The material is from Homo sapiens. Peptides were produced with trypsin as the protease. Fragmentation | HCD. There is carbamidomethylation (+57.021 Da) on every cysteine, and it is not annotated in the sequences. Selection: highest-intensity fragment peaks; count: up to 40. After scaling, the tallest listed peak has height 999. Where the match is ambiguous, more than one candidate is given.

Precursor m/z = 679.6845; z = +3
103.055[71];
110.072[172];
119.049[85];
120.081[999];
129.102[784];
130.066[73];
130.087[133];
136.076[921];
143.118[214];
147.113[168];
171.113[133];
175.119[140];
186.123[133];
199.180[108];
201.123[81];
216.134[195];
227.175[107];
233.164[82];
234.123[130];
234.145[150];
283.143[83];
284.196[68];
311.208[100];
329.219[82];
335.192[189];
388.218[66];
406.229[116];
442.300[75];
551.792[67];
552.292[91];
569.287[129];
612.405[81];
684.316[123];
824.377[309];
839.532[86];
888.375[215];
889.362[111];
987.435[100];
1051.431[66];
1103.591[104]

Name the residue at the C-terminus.
Lysine, i.e. K.

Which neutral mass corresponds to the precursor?
Computed: 2036.032 Da. Method: (m/z − 1.00728) × 3.

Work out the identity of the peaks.
147.113: y1 +K
234.145: y2 +S
335.192: y3 +T
406.229: y4 +A
569.287: y5 +Y
684.316: y6 +D
888.375: y8 +GM(ox)
1051.431: y9 +Y
216.134: b2 +SK
329.219: b3 +I
442.300: b4 +L
612.405: b6 +LG
839.532: b8 +LN
129.102: y1-H2O
130.087: y1-NH3
388.218: y4-H2O
824.377: y8-CH4SO
987.435: y9-CH4SO
311.208: b3-H2O
143.118: int(LG-CO)
171.113: int(LG)
199.180: int(IL-CO)
227.175: int(IL)
284.196: int(LLG)
120.081: imm(F)
136.076: imm(Y)

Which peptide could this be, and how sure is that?
1. SKILLGLNFYGM(ox)DYATSK [confident]